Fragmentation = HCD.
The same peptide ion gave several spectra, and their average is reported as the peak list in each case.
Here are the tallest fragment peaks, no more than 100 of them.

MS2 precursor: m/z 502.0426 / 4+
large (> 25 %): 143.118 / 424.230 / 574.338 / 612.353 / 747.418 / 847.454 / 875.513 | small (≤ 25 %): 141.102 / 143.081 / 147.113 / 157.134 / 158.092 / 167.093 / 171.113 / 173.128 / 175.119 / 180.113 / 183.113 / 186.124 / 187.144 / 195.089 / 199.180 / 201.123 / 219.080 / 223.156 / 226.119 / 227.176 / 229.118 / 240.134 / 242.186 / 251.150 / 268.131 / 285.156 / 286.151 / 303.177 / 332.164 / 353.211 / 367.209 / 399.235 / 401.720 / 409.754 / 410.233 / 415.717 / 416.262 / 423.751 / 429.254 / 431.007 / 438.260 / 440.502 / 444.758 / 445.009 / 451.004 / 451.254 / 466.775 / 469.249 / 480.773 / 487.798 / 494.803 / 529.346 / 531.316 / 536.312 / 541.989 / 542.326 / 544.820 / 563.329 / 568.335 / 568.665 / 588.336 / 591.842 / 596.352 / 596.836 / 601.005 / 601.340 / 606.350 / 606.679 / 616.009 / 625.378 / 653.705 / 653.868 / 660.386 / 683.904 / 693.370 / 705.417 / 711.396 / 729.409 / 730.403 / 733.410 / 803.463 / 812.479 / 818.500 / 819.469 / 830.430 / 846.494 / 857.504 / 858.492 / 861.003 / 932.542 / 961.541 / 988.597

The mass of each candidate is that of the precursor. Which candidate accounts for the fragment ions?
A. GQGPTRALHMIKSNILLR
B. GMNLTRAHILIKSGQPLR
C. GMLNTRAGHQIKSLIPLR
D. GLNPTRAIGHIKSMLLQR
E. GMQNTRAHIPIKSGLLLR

GLNPTRAIGHIKSMLLQR, option D.

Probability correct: 99%
Annotation:
143.12 → a2
158.09 → y1-NH3
167.09 → internal GH-CO
171.11 → b2
175.12 → y1
195.09 → internal GH
199.18 → internal LL-CO
219.08 → internal SM
223.16 → internal HI-CO
227.18 → internal LL
242.19 → internal IK
251.15 → internal HI
268.13 → b3-NH3
285.16 → b3
286.15 → y2-NH3
303.18 → y2
332.16 → internal SML
399.24 → y3-NH3
416.26 → y3
429.25 → y7-H2O++
431.01 → y15++++
438.26 → y7++
469.25 → internal NPTR
494.80 → y8++
529.35 → y4
541.99 → y14+++
542.33 → y14+++ 13C
563.33 → y9++
568.34 → b16+++
568.67 → b16+++ 13C
574.34 → y15+++
591.84 → y10++
596.35 → internal PTRAIG
612.35 → y16+++
660.39 → y5
683.90 → y12++
693.37 → b7-NH3
729.41 → y6-H2O
730.40 → y6-H2O 13C
747.42 → y6
812.48 → y14++
857.50 → y7-H2O
858.49 → y7-NH3
861.00 → y15++
875.51 → y7
988.60 → y8